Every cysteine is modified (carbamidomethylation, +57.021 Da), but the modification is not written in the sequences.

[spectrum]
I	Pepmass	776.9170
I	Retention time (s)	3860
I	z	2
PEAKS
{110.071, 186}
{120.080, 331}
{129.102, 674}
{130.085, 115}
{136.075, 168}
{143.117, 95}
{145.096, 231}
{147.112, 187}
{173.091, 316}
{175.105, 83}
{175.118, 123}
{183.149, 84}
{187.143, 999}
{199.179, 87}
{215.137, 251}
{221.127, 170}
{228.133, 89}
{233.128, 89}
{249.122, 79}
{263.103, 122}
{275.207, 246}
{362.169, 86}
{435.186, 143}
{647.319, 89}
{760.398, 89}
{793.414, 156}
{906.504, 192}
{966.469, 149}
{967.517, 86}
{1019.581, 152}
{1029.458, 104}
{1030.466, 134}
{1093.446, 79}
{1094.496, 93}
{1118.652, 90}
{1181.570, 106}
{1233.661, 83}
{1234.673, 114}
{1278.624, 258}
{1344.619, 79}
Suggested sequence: TAFDVILAAAPADKK, carrying a sodium ion in place of a proton (+21.982 Da) at an undetermined site
P(correct): 0.90
Lower-ranked matches: -
Protein: Multifunctional fusion protein (rplJL, A0A0K2G9H7); Protein's organism: Nitrospira moscoviensis; Precursor neutral mass: 1551.819 Da
Fragment ions:
y1-H2O 129.102
imm F 120.080
b2 173.091
b13 1278.624
y2 275.207
a2 145.096
y9 906.504
y1 147.112
y8 793.414
y10 1019.581
b4 435.186
y1-NH3 130.085
y12 isotope 1234.673
y11 1118.652
FDV internal 362.169
y12 1233.661

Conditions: The sample material stems from Nitrospira moscoviensis. Recorded for this sample: run type: fraction series; strain: M-1; genome: NZ_CP011801.1; material: cells; medium: NOB mineral salts medium with nitrite; setting: membrane bioreactor, steady state; extract: soluble protein fraction, high pH reversed-phase fractionated; fraction: high pH fraction 6. The proteins were cleaved with trypsin. Measured on Q Exactive.